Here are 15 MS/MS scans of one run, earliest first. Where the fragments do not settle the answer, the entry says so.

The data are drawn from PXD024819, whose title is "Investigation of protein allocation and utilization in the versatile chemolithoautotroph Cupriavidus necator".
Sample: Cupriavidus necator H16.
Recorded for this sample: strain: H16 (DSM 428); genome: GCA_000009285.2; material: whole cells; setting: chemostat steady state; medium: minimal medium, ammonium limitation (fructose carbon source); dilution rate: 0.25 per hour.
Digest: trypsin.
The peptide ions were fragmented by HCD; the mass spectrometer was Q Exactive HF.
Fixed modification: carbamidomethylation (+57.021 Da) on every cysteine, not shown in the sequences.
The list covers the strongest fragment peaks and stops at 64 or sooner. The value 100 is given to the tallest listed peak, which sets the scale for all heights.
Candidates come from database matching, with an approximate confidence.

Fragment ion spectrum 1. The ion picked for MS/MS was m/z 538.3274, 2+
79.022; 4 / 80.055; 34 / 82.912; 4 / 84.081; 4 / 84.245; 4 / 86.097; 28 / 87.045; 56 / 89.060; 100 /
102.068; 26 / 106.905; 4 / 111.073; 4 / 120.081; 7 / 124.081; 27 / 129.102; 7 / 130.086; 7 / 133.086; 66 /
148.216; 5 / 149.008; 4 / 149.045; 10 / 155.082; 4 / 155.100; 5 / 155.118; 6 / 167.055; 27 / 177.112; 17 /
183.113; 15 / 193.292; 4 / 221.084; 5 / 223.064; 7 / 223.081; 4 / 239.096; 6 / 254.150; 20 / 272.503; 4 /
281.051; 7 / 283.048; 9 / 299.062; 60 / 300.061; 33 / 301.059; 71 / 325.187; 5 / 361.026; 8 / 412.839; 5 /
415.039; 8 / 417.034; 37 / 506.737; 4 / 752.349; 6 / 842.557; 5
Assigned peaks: no assignments
Likeliest peptide: not identified

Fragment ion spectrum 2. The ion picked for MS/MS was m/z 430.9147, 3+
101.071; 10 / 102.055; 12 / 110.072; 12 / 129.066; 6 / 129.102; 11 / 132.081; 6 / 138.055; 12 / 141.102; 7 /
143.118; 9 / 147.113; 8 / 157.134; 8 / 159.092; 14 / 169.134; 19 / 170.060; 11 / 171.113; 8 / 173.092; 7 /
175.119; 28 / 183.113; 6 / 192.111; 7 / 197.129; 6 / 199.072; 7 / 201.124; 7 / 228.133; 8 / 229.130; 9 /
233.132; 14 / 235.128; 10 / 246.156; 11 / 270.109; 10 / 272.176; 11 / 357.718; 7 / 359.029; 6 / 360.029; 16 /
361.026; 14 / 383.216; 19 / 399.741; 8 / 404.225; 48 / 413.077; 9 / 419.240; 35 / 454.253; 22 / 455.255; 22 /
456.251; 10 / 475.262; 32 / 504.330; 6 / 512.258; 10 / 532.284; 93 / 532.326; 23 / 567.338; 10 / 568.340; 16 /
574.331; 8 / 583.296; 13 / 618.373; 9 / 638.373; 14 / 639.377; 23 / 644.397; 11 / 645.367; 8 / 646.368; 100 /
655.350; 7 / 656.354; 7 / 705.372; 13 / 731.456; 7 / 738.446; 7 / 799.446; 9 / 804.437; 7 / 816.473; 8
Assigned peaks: 175.119 y1; 246.156 y2; 404.225 y4; 475.262 y5; 532.284 y6; 645.367 y7; 419.240 b3; 532.326 b4; 646.368 b5; 816.473 b7; 229.130 y2-NH3; 799.446 b7-NH3; 504.330 a4; 618.373 a5; 101.071 internal GA-CO; 129.066 internal GA; 143.118 internal IG-CO; 171.113 internal IG; 173.092 internal TA; 228.133 internal IN
Likeliest peptide: RVYINIGAGTAR - 99%
Mods: none
Species: Cupriavidus necator

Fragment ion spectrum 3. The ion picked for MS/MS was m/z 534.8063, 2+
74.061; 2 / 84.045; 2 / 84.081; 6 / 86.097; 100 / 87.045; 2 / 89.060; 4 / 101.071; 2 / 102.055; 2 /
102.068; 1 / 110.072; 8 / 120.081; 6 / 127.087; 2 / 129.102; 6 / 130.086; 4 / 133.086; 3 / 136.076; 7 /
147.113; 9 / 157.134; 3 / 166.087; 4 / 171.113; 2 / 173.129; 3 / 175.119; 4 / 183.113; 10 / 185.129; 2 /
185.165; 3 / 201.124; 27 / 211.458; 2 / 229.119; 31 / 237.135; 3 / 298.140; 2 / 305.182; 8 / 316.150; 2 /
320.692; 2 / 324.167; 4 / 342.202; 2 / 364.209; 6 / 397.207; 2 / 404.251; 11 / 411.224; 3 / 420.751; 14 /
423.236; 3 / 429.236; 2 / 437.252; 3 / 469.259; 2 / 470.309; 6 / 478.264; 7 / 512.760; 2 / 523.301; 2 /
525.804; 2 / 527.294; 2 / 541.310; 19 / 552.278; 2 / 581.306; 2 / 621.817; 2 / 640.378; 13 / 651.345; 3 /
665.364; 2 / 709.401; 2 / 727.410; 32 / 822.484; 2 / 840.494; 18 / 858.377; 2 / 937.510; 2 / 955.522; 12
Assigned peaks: 147.113 y1; 305.182 y3; 404.251 y4; 541.310 y5; 640.378 y6; 320.692 y6²⁺; 727.410 y7; 364.209 y7²⁺; 840.494 y8; 420.751 y8²⁺; 955.522 y9; 478.264 y9²⁺; 229.119 b2; 342.202 b3; 429.236 b4; 665.364 b6; 129.102 y1-H2O; 130.086 y1-NH3; 523.301 y5-H2O; 709.401 y7-H2O; 822.484 y8-H2O; 937.510 y9-H2O; 469.259 y9-H2O²⁺; 201.124 a2; 525.804 precursor-H2O²⁺; 237.135 internal VH; 298.140 internal DLS-H2O; 316.150 internal DLS; 324.167 internal SVH; 423.236 internal SVHV; 437.252 internal LSVH; 74.061 imm. T; 84.081 imm. K-NH3; 86.097 imm. L/I; 110.072 imm. H
Likeliest peptide: LDLSVHVGTK - 99%
Mods: none
Species: Cupriavidus necator

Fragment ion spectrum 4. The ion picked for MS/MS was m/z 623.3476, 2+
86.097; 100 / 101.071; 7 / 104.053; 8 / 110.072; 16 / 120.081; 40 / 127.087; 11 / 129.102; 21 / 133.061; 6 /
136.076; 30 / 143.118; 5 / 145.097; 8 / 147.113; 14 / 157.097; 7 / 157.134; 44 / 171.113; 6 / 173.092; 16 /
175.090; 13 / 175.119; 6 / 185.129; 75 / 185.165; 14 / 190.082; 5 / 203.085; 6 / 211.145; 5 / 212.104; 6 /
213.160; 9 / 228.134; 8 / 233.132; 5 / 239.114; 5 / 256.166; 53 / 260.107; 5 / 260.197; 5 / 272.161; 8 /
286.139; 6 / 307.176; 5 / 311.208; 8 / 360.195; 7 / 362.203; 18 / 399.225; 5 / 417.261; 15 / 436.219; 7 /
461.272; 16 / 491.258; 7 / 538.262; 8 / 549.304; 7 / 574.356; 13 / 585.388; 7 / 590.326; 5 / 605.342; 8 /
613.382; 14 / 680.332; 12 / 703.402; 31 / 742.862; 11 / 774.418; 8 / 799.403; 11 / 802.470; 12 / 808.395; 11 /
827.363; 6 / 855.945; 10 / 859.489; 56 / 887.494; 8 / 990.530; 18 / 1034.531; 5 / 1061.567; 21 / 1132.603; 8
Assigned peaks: 147.113 y1; 362.203 y3; 461.272 y4; 574.356 y5; 703.402 y6; 802.470 y7; 859.489 y8; 990.530 y9; 1061.567 y10; 1132.603 y11; 185.129 b2; 256.166 b3; 129.102 y1-H2O; 157.134 a2; 157.097 internal GV; 175.090 internal AM-CO; 185.165 internal IV-CO; 203.085 internal AM; 213.160 internal IV; 260.107 internal AMG; 286.139 internal GVE; 399.225 internal GVEI; 86.097 imm. L/I; 104.053 imm. M
Likeliest peptide: LAAMGVEIVNTK - 99%
Mods: none
Species: Cupriavidus necator

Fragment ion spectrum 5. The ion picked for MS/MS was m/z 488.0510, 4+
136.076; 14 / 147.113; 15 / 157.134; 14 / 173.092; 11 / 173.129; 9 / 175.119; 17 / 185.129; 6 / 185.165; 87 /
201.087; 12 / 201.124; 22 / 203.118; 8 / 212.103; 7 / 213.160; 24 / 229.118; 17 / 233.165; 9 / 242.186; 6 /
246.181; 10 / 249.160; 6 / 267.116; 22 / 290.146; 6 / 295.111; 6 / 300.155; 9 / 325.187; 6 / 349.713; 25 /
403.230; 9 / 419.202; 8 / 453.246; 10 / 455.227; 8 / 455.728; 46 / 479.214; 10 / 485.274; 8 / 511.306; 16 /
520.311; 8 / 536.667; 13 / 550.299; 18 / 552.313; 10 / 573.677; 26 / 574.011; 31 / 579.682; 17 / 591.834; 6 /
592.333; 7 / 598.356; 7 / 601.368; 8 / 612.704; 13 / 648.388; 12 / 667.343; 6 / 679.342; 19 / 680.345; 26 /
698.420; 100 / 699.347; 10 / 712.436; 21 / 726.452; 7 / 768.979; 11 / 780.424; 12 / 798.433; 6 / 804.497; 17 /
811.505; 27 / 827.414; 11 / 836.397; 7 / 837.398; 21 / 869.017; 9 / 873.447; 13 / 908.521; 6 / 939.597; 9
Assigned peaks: 147.113 y1; 246.181 y2; 601.368 y5; 698.420 y6; 349.713 y6²⁺; 811.505 y7; 939.597 y8; 648.388 y11²⁺; 712.436 y12²⁺; 768.979 y13²⁺; 804.497 y14²⁺; 536.667 y14³⁺; 869.017 y15²⁺; 579.682 y15³⁺; 612.704 y16³⁺; 213.160 b2; 185.165 a2; 157.134 internal AI-CO; 173.092 internal EA-CO; 185.129 internal AI; 201.087 internal EA; 201.124 internal VE-CO; 212.103 internal PN; 229.118 internal VE; 242.186 internal IK; 300.155 internal VEA; 325.187 internal LPN; 453.246 internal PNLQ; 485.274 internal IKDQ; 552.313 internal PNLQV
Likeliest peptide: IVEAIKDQLKLPNLQVK - 99%
Mods: none
Species: Cupriavidus necator

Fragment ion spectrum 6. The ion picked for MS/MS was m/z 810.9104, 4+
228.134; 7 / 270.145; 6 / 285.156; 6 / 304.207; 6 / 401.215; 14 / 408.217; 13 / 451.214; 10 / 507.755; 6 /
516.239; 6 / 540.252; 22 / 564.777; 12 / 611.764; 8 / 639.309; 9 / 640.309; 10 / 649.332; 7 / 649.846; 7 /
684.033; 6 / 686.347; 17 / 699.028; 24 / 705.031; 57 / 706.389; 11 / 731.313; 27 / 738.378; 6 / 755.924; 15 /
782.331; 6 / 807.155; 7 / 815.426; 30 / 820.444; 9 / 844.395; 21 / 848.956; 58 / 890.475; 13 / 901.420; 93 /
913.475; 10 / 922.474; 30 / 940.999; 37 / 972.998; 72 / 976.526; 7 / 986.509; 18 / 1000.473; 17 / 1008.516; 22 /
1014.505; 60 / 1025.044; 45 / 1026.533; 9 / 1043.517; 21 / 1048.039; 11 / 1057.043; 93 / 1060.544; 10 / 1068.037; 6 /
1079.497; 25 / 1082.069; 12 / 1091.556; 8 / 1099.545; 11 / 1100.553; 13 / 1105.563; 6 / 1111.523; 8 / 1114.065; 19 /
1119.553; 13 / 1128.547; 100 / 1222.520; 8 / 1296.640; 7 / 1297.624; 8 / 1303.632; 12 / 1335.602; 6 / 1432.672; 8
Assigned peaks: 815.426 y7; 408.217 y7²⁺; 1043.517 y9; 649.846 y11²⁺; 706.389 y12²⁺; 755.924 y13²⁺; 820.444 y14²⁺; 848.956 y15²⁺; 922.474 y16²⁺; 972.998 y17²⁺; 1008.516 y18²⁺; 1057.043 y19²⁺; 705.031 y19³⁺; 1114.065 y20²⁺; 731.313 b6; 844.395 b7; 901.420 b8; 451.214 b8²⁺; 1014.505 b9; 507.755 b9²⁺; 1128.547 b10; 564.777 b10²⁺; 1296.640 b12; 516.239 y4-H2O; 890.475 y16-CH4SO²⁺; 913.475 y16-H2O²⁺; 940.999 y17-CH4SO²⁺; 1025.044 y19-CH4SO²⁺; 1048.039 y19-H2O²⁺; 1082.069 y20-CH4SO²⁺; 1111.523 b10-NH3; 640.309 b12-NH3²⁺; 986.509 a9; 1100.553 a10; 228.134 internal LN; 270.145 internal PAT; 285.156 internal GLN
Likeliest peptide: AIRDCDLGLNPATM[+15.9949]GEVIRVPMPALTEER - 99%
Mods: oxidation on M14
Species: Cupriavidus necator

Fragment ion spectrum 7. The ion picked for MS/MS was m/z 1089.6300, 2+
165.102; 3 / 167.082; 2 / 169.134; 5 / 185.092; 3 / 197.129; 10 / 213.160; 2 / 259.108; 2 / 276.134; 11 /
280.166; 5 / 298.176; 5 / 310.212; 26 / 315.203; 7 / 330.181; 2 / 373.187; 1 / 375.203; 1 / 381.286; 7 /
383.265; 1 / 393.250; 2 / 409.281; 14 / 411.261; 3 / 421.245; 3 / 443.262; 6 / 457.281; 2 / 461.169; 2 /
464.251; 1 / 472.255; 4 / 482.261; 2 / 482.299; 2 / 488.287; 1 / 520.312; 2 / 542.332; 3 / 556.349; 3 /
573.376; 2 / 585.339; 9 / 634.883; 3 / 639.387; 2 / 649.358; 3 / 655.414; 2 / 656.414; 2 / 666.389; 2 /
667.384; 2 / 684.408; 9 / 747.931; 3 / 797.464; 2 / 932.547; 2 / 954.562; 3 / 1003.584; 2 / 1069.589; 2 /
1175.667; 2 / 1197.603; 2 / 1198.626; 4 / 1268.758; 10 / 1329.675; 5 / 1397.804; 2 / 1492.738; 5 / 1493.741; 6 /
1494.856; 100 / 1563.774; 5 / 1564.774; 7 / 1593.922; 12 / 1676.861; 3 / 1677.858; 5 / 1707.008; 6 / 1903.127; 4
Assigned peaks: 1268.758 y11; 634.883 y11²⁺; 1397.804 y12; 1494.856 y13; 747.931 y13²⁺; 1593.922 y14; 797.464 y14²⁺; 1707.008 y15; 1903.127 y17; 276.134 b2; 373.187 b3; 472.255 b4; 585.339 b5; 684.408 b6; 954.562 y8-NH3; 259.108 b2-NH3; 667.384 b6-NH3; 656.414 a6; 169.134 internal PV-CO; 197.129 internal PV; 213.160 internal VL; 280.166 internal PTV-H2O; 298.176 internal PTV; 310.212 internal PVL; 409.281 internal PVLV
Likeliest peptide: FQPVLVPEPTVEQTIVILR - 90%
Mods: none
Species: Cupriavidus necator
Likely interfering peptide: TTPSIIAYMEDGEILVGAPAK, charge 2, m/z 1088.56; its peaks: 315.203 y3; 443.262 y5; 542.332 y6; 655.414 y7; 1069.589 y11; 1198.626 y12; 1329.675 y13; 1492.738 y14; 1563.774 y15; 1676.861 y16

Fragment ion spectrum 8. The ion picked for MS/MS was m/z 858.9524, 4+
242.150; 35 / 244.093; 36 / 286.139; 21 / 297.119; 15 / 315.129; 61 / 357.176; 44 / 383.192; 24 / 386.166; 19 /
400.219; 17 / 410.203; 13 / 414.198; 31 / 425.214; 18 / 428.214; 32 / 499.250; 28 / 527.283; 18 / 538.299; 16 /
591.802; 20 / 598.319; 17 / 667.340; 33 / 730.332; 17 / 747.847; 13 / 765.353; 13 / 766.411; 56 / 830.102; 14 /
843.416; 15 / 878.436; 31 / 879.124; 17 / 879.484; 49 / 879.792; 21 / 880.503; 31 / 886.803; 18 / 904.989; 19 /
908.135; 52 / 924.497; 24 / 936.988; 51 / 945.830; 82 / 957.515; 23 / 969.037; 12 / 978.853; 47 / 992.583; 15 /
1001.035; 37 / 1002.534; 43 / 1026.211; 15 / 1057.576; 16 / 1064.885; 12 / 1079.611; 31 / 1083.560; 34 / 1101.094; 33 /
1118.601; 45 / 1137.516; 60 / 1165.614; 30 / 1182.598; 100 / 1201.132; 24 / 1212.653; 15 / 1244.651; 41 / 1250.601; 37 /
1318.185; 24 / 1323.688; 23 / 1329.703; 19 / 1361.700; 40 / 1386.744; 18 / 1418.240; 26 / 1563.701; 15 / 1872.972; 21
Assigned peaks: 730.332 y5; 843.416 y6; 1182.598 y9; 591.802 y9²⁺; 1872.972 y15; 936.988 y15²⁺; 1001.035 y16²⁺; 1101.094 y18²⁺; 1165.614 y19²⁺; 1201.132 y20²⁺; 1244.651 y21²⁺; 830.102 y21³⁺; 1318.185 y22²⁺; 879.124 y22³⁺; 1361.700 y23²⁺; 908.135 y23³⁺; 1418.240 y24²⁺; 945.830 y24³⁺; 978.853 y25³⁺; 1002.534 y26³⁺; 1026.211 y27³⁺; 1083.560 y29³⁺; 242.150 b3; 357.176 b4; 428.214 b5; 499.250 b6; 598.319 b7; 1057.576 b21²⁺; 1118.601 y9-CH4SO; 904.989 y15-CH4SO²⁺; 969.037 y16-CH4SO²⁺; 1212.653 y21-CH4SO²⁺; 1329.703 y23-CH4SO²⁺; 410.203 b5-H2O; 400.219 a5; 244.093 internal GDA; 286.139 internal LGD; 315.129 internal GDAA
Likeliest peptide: ALGDAAVLSFSAESIKPLITEHPELIFNFM[+15.9949]R - 99%
Mods: oxidation on M30
Species: Cupriavidus necator

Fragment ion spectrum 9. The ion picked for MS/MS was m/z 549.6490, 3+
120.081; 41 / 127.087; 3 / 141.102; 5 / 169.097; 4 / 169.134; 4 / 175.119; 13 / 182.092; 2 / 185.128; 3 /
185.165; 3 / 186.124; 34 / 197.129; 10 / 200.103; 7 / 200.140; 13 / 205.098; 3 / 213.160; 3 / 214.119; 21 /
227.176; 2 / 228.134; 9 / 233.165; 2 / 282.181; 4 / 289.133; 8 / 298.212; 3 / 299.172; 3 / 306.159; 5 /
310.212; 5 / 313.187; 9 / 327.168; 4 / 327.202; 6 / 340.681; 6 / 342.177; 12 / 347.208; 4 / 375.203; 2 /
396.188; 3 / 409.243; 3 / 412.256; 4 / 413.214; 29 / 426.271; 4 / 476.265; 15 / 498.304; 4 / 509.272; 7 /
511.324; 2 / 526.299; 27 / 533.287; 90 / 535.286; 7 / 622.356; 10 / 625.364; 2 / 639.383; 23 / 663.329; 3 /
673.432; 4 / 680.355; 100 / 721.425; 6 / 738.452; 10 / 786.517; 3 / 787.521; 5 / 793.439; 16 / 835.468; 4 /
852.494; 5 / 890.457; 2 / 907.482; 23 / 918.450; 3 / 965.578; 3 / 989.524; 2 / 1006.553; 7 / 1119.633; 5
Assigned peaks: 175.119 y1; 186.124 y3²⁺; 228.134 b3; 327.202 b4; 526.299 b6; 509.272 b6-NH3; 200.140 a3; 498.304 a6
Likeliest peptide: VAGVAQAVPANLGQPVR - 50% / something unlisted - 50%
Likely interfering peptide: NVQAILVNIFGGIMR, charge 3, m/z 548.98; its peaks: 214.119 b2; 306.159 y2; 342.177 b3; 413.214 b4; 476.265 y4; 533.287 y5; 639.383 b6; 680.355 y6; 738.452 b7; 793.439 y7; 852.494 b8; 907.482 y8; 965.578 b9; 1006.553 y9; 1119.633 y10

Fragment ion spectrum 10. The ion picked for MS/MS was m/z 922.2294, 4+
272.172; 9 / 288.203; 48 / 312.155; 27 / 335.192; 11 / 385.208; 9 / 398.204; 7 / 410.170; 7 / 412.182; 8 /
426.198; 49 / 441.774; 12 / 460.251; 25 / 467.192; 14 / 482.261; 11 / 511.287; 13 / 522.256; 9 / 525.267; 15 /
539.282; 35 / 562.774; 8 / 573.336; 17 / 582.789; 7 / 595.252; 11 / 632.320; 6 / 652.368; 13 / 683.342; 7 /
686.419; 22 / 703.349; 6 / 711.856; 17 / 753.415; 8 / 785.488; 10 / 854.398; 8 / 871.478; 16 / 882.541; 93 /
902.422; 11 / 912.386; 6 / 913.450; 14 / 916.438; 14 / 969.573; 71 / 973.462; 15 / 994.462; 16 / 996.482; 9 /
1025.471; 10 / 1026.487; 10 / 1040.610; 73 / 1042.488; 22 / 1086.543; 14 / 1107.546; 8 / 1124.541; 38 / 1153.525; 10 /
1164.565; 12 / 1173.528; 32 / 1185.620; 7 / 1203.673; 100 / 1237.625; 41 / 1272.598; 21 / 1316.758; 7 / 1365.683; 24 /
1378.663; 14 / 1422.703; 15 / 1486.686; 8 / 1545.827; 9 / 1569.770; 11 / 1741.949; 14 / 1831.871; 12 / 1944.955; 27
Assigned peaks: 288.203 y2; 460.251 y4; 573.336 y5; 686.419 y6; 785.488 y7; 882.541 y8; 441.774 y8²⁺; 969.573 y9; 1040.610 y10; 1203.673 y11; 1316.758 y12; 1545.827 y14; 1741.949 y16; 871.478 y16²⁺; 996.482 b9; 1124.541 b10; 562.774 b10²⁺; 1237.625 b11; 1365.683 b12; 683.342 b12²⁺; 1422.703 b13; 711.856 b13²⁺; 1569.770 b14; 1831.871 b16; 916.438 b16²⁺; 1944.955 b17; 703.349 b13-NH3²⁺; 312.155 internal PVD; 410.170 internal FFD; 426.198 internal PVDN; 467.192 internal GFFD; 539.282 internal PVDNI
Likeliest peptide: VLTMDLHADQIQGFFDIPVDNIYASPVLLGDLR - 99%
Mods: none
Species: Cupriavidus necator

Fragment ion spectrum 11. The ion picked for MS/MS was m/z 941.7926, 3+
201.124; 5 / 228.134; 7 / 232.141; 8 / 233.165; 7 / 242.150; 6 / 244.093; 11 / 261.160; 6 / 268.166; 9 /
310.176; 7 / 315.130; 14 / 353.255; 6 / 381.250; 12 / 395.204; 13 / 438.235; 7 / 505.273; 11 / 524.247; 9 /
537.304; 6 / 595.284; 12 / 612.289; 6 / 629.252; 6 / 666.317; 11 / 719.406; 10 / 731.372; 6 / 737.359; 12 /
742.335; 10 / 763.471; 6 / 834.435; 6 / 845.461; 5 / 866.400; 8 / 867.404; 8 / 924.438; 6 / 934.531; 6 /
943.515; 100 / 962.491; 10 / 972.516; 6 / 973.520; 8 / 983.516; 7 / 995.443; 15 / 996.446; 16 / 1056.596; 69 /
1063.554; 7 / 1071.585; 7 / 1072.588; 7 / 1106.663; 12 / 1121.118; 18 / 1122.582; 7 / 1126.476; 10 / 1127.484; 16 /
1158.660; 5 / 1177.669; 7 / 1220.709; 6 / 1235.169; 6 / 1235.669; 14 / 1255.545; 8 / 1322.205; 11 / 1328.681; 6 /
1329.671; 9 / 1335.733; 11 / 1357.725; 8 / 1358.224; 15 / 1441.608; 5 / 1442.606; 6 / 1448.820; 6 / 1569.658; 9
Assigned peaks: 232.141 y2; 395.204 y3; 524.247 y4; 595.284 y5; 666.317 y6; 737.359 y7; 866.400 y8; 995.443 y9; 1126.476 y10; 261.160 b2; 731.372 b7; 972.516 b10; 1071.585 b11; 233.165 a2; 867.404 y8 iso1; 973.520 b10 iso1; 996.446 y9 iso1; 1072.588 b11 iso1
Likeliest peptide: LFEAAAQLGAVLAGADAQMEEAAAEYGR - 90%
Mods: none

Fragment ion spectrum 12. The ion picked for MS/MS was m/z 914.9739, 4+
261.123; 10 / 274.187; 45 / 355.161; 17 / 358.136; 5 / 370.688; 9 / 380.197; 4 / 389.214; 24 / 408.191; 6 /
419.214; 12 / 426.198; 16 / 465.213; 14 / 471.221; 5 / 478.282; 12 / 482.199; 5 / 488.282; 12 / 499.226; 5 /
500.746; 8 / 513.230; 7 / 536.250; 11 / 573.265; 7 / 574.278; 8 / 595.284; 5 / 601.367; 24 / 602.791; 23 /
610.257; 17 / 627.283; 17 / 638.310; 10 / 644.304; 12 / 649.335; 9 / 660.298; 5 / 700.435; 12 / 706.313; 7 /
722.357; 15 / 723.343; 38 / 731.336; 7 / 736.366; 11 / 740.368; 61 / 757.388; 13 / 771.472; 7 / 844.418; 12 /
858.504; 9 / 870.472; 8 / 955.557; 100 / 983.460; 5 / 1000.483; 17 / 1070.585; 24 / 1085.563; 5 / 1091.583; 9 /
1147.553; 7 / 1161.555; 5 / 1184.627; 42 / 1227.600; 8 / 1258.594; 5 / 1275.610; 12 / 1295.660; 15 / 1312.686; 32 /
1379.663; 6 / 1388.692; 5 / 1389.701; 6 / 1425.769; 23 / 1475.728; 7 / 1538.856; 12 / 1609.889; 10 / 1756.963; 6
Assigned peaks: 274.187 y2; 389.214 y3; 488.282 y4; 601.367 y5; 700.435 y6; 771.472 y7; 858.504 y8; 955.557 y9; 478.282 y9²⁺; 1070.585 y10; 1184.627 y11; 1312.686 y12; 1425.769 y13; 1538.856 y14; 1609.889 y15; 1756.963 y16; 1091.583 y20²⁺; 499.226 b4; 627.283 b5; 740.368 b6; 1000.483 b8; 1147.553 b9; 1275.610 b11; 1388.692 b12; 1475.728 b13; 1295.660 y12-NH3; 870.472 y16-NH3²⁺; 482.199 b4-NH3; 610.257 b5-NH3; 722.357 b6-H2O; 723.343 b6-NH3; 983.460 b8-NH3; 1258.594 b11-NH3; 261.123 internal PY; 355.161 internal PQE; 358.136 internal QND; 408.191 internal PYF; 426.198 internal PQEA; 465.213 internal PYFG; 471.221 internal LQND; 536.250 internal PYFGA; 573.265 internal PQEAF; 644.304 internal PQEAFA; 649.335 internal PYFGAL; 1389.701 b12 iso1
Likeliest peptide: QQQNQLPYFGALSPQEAFALLQNDPSAVLVDVR - 99%
Mods: none
Species: Cupriavidus necator

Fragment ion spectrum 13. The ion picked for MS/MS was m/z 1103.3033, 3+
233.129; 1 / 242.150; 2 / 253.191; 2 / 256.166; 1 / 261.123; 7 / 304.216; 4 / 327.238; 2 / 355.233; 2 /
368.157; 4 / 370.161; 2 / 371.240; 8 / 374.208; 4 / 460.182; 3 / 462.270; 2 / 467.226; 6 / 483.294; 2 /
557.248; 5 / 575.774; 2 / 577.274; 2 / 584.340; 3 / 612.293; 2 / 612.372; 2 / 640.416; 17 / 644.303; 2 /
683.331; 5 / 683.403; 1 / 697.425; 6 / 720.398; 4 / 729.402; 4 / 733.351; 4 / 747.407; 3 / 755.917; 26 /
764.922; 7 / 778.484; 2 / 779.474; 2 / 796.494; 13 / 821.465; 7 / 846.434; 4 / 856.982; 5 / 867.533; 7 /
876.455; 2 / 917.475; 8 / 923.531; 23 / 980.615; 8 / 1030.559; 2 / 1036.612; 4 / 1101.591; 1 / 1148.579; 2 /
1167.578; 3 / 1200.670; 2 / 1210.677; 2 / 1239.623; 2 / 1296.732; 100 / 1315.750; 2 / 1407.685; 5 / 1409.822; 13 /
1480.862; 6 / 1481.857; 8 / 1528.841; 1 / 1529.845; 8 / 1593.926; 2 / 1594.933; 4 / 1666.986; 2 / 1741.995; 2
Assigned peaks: no assignments
Likeliest peptide: unidentified

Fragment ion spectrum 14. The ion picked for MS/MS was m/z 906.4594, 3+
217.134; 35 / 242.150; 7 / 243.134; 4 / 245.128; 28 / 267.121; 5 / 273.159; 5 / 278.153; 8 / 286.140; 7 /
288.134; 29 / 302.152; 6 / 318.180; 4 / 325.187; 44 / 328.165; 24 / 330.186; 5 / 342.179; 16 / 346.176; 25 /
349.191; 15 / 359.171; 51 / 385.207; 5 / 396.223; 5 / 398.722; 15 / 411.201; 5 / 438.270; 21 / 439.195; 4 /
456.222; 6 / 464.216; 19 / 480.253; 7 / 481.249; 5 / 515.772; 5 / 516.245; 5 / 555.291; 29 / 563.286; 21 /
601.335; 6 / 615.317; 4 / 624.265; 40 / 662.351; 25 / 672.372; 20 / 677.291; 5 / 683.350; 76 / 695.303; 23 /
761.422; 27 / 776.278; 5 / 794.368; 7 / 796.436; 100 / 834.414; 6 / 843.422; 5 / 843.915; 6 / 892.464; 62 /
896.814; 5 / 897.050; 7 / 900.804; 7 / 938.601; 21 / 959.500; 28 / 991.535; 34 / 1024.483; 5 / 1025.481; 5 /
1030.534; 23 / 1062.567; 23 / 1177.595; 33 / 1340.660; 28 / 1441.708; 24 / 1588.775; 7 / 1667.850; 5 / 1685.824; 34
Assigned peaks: no assignments
Likeliest peptide: unidentified

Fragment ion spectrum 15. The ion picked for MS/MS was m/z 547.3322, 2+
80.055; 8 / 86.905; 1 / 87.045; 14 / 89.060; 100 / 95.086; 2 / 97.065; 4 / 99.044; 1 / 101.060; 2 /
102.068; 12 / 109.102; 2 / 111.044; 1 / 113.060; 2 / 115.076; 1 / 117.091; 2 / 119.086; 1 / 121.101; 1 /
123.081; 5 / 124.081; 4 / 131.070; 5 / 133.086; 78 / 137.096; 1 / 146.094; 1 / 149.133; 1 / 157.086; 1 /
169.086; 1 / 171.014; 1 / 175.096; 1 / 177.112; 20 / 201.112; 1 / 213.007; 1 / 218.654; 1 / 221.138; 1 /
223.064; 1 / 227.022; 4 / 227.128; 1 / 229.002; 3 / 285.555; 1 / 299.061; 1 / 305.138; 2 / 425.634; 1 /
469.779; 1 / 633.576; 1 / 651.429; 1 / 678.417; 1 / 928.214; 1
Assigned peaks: no assignments
Likeliest peptide: not identified